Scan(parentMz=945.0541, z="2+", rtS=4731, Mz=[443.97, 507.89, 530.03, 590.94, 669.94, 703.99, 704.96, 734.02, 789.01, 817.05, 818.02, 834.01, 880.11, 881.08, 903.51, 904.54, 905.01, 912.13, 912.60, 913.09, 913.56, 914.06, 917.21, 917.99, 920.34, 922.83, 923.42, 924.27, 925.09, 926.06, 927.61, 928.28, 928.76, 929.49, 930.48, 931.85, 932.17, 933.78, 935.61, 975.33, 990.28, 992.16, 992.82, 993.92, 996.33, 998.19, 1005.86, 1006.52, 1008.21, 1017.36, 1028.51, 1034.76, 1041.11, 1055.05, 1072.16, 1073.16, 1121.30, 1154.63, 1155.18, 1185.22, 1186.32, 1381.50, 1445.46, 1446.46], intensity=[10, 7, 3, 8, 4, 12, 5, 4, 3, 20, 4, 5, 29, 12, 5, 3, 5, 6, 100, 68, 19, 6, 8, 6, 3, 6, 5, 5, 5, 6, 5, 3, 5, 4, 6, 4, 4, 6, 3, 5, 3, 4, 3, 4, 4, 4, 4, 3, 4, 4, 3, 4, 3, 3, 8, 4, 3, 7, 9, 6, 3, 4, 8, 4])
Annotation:
| m/z | ion |
|---|---|
| 817.05 | b(5) |
| 703.99 | b(4) |
| 443.97 | b(2) |
| 917.21 | a(6) |
| 1445.46 | y(11) |
| 590.94 | b(3) |
| 1072.16 | y(8) |
| 1185.22 | y(9) |
| 704.96 | b(4) 13C |
| 818.02 | b(5) 13C |
| 1073.16 | y(8) 13C |
| 734.02 | y(5) |
| 1446.46 | y(11) 13C |
| 530.03 | y(3) |
| 1186.32 | y(9) 13C |
| 928.28 | b(6)-17 |
Sequence: (tmt)-VDFILQPLGM(ox)GPK(tmt)
Confidence in the match: highly likely
Mods: a TMT 6/10/11-plex tag on the N-terminus, oxidation on M10 and a TMT 6/10/11-plex tag on K13; Monoisotopic mass: 1888.0898 Da; Precursor error: +2.0 ppm; Explained intensity: 20%; Taxon: Homo sapiens; Precursor neutral mass: 1888.094 Da; Residues the ladder does not order: V1-D2, Q6-L8, G9-M10, G11-K13

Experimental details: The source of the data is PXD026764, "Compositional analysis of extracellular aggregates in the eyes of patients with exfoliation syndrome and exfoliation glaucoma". Taxonomy: Homo sapiens. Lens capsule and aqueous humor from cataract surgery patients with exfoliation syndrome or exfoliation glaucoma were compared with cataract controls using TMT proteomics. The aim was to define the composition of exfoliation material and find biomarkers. Capsules decellularized, lysed in SDS, S-trap trypsin digestion, TMT 11-plex labeling, pH 9 reversed-phase step elution by ACN percentage, then low-pH C18 nanoLC on Orbitrap Fusion with MS3 reporter detection. The sample: material: lens capsule; fraction: 40% acetonitrile elution step. Proteins were cut into peptides with trypsin. Instrument and fragmentation method: Orbitrap Fusion, CID. MS2 resolution: low (0.5 m/z tolerance).